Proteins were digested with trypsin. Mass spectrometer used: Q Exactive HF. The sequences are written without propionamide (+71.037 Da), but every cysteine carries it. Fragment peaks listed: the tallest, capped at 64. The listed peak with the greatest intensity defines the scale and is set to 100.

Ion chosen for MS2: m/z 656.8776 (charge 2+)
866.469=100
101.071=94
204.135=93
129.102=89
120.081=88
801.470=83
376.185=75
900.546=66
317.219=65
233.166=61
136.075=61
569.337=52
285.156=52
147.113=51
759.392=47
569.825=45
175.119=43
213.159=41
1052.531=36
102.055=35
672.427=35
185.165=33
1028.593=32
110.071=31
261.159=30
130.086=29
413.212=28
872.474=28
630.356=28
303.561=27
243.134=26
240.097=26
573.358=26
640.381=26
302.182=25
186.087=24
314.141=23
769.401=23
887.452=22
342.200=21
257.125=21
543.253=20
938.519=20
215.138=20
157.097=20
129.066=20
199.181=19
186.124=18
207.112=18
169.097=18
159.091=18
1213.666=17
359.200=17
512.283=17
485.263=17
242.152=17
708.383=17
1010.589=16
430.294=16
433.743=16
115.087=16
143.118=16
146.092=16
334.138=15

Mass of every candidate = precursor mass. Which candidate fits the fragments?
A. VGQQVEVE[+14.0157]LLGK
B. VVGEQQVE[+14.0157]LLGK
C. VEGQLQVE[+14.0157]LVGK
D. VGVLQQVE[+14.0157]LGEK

VGQQVEVE[+14.0157]LLGK, option A. The number of matched b and y ions is 14 for A, 7 for B, 3 for C and 3 for D.

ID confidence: 90%
Explained peaks: Imm-Q at 101.071, Imm-E at 102.055, a2 at 129.102, y1-NH3 at 130.086, y1 at 147.113, b2 at 157.097, y2-H2O at 186.124, y2 at 204.135, b3 at 285.156, y3 at 317.219, b4 at 413.212, y4 at 430.294, internal EVE[+14.0157]L at 485.263, b5 at 512.283, y10-H2O(2+) at 569.825, y5 at 573.358, y6 at 672.427, y7 at 801.470, y8 at 900.546, y9-H2O at 1010.589, y9 at 1028.593, y11 at 1213.666